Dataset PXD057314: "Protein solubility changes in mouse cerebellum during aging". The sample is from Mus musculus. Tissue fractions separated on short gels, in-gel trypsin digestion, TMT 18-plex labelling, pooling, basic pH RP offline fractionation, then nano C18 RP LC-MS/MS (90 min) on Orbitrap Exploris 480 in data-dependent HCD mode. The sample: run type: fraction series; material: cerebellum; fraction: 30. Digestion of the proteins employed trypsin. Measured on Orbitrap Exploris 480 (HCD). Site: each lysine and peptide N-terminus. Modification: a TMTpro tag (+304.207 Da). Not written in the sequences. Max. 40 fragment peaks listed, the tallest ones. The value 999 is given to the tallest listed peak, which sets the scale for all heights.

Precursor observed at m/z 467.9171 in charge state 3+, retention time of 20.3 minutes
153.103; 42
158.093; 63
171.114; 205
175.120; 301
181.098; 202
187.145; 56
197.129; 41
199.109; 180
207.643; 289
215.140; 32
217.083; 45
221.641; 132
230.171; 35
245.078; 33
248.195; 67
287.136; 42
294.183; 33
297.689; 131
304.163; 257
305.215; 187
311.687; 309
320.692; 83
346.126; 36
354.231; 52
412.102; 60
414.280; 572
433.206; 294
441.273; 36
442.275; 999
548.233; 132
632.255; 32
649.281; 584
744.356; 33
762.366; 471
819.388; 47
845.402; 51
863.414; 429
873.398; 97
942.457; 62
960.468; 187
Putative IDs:
1. HPTITDEER, 0.99
Molecular formula: C53[13C]7H97N15[15N]2O21
Mass error: +5.3 ppm
Matched intensity: 87%
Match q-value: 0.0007
Organism: Mus musculus
Measured neutral mass: 1400.729 Da
Residues the ladder does not order: none
Fragment ions:
153.103; 42 [none]
158.093; 63 [y1-NH3]
171.114; 205 [internal PT-CO]
175.120; 301 [y1]
181.098; 202 [internal PT-H2O]
187.145; 56 [internal TI-CO]
197.129; 41 [internal TI-H2O]
199.109; 180 [internal PT]
207.643; 289 [none]
215.140; 32 [internal TI]
217.083; 45 [internal TD]
221.641; 132 [b1 2+]
230.171; 35 [none]
245.078; 33 [internal DE]
248.195; 67 [none]
287.136; 42 [y2-NH3]
294.183; 33 [none]
297.689; 131 [none]
304.163; 257 [y2]
305.215; 187 [whole tag]
311.687; 309 [b3-H2O 2+]
320.692; 83 [b3 2+]
346.126; 36 [internal TDE]
354.231; 52 [none]
412.102; 60 [none]
414.280; 572 [a1]
433.206; 294 [y3]
441.273; 36 [none]
442.275; 999 [b1]
548.233; 132 [y4]
632.255; 32 [y5-NH3]
649.281; 584 [y5]
744.356; 33 [y6-H2O]
762.366; 471 [y6]
819.388; 47 [none]
845.402; 51 [y7-H2O]
863.414; 429 [y7]
873.398; 97 [none]
942.457; 62 [y8-H2O]
960.468; 187 [y8]